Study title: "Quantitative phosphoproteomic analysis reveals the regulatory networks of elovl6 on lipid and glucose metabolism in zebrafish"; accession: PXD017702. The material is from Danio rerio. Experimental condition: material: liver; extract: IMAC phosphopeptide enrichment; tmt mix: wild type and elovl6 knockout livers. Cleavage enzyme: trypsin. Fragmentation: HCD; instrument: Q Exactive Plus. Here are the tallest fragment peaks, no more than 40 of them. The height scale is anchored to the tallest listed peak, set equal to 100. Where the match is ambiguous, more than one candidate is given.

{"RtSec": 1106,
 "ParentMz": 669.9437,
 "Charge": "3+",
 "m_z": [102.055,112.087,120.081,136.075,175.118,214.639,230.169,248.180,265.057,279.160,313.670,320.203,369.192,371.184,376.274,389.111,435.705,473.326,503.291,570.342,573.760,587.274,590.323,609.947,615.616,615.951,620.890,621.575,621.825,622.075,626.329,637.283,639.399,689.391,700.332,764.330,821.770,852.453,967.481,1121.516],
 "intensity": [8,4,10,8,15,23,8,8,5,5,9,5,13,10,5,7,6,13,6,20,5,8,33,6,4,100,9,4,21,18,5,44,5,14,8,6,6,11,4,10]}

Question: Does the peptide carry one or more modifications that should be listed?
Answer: Yes, a TMT 6/10/11-plex tag on the N-terminus, oxidation on M2 and phosphorylation on S9.

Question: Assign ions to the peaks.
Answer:
175.118  y_1+
214.639  y_3++
279.160  y_4++
764.330  b_4+
626.329  y_5-H3PO4+
313.670  y_5-H3PO4++
371.184  y_6-H3PO4++
435.705  y_7-H3PO4++
573.760  y_9-H3PO4++
700.332  b_4-CH4SO+
637.283  prec-H3PO4+++
102.055  Imm-E
112.087  Imm-R-NH3
120.081  Imm-F
230.169  cleaved tag

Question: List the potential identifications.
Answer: [TMT6plex]-EM[Oxidation]EEFEEDS[Phospho]EPRR
Probability correct: 0.99
Other candidates: n/a

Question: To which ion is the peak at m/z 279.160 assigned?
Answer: The ion observed at m/z 279.160 is y_4++. It represents the last 4 residues (EPRR), charge 2+.

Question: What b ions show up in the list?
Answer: b4.

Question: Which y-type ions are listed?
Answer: y1, y3 and y4.

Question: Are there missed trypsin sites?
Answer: Number missed: 1, directly after R12.